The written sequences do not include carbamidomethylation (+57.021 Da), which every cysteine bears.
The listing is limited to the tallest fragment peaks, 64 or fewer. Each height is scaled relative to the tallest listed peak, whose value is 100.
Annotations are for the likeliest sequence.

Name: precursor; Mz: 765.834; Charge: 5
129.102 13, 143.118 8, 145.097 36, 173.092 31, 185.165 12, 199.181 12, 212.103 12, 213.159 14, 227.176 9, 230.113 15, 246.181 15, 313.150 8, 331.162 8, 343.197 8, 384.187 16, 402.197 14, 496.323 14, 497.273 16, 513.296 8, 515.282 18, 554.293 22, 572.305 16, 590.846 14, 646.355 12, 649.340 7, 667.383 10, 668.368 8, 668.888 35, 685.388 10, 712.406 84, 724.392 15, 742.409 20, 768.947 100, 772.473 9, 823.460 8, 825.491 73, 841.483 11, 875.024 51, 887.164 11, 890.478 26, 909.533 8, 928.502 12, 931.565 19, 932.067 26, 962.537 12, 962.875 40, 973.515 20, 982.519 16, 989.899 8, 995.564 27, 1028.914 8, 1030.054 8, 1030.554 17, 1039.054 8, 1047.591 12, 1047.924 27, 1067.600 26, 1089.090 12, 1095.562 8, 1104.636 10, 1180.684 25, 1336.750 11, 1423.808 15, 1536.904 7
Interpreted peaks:
246.181 y2
496.323 y4
772.473 y6
909.533 y7
1067.600 y9
1180.684 y10
590.846 y10^2
668.888 y12^2
1423.808 y13
712.406 y13^2
1536.904 y14
768.947 y14^2
825.491 y15^2
875.024 y16^2
931.565 y17^2
962.537 y26^3
995.564 y27^3
1047.591 y29^3
173.092 b2
230.113 b3
331.162 b4
402.197 b5
515.282 b6
572.305 b7
685.388 b8
742.409 b9
841.483 b10
890.478 b18^2
982.519 b20^2
1039.054 b21^2
129.102 y1-18
212.103 b3-18
313.150 b4-18
384.187 b5-18
497.273 b6-18
554.293 b7-18
667.383 b8-18
724.392 b9-18
823.460 b10-18
973.515 b20-18^2
1030.054 b21-18^2
1030.554 b21-17^2
145.097 a2
185.165 internal-LV-28
199.181 internal-IL-28
213.159 internal-LV
227.176 internal-IL
343.197 internal-GTAL
932.067 y17^2 M+1
962.875 y26^3 M+1
1047.924 y29^3 M+1
Best match: TAGTALGLGVVNILHTM(ox)NPSLVILSGVLASHYIHIVK
ID confidence: 0.99
Mods: oxidation on M17 | Molecular formula: C174H290N46O48S | Source protein: Bifunctional UDP-N-acetylglucosamine 2-epimerase/N-acetylmannosamine kinase (GNE, Q9Y223) | Location: 644-680 | Organism: Homo sapiens

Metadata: The sample material stems from Homo sapiens. The peptides result from digestion with trypsin. Precursors were fragmented using HCD.